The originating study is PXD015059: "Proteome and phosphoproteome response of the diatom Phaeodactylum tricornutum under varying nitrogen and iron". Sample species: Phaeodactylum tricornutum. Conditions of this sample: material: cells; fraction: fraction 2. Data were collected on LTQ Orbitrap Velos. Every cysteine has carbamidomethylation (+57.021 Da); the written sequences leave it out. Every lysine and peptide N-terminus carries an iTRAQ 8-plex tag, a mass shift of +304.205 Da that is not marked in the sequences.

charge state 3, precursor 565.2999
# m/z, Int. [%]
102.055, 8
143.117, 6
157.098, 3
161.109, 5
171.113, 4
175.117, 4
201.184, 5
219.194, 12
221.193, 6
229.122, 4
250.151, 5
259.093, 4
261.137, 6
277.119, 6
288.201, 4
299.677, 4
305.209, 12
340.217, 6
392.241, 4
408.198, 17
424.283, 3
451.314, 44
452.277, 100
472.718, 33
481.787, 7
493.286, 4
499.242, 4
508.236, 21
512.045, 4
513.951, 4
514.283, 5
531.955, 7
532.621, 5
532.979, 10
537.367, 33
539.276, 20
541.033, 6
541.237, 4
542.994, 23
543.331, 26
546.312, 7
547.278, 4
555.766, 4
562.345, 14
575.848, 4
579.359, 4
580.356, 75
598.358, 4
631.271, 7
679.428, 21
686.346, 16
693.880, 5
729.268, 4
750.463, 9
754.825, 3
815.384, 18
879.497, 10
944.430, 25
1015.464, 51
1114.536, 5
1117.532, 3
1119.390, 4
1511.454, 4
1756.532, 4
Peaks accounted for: 580.36 = y2, 1015.46 = b6, 451.31 = y1, 944.43 = b5, 679.43 = y3, 539.28 = b2, 815.38 = b4, 686.35 = b3, 562.35 = y2-H2O, 305.21 = tag ion, 879.50 = y5, 750.46 = y4, 102.06 = E immonium, 143.12 = AV-CO internal, 277.12 = FE internal, 340.22 = y3++, 1114.54 = b7, 259.09 = EE internal, 392.24 = b1, 171.11 = AV internal
Peptide call: SM(+15.99)FEEAVEK (confident)
Modifications: oxidation on M2; Calculated mass: 1692.8854 Da; Mass error: -4.4 ppm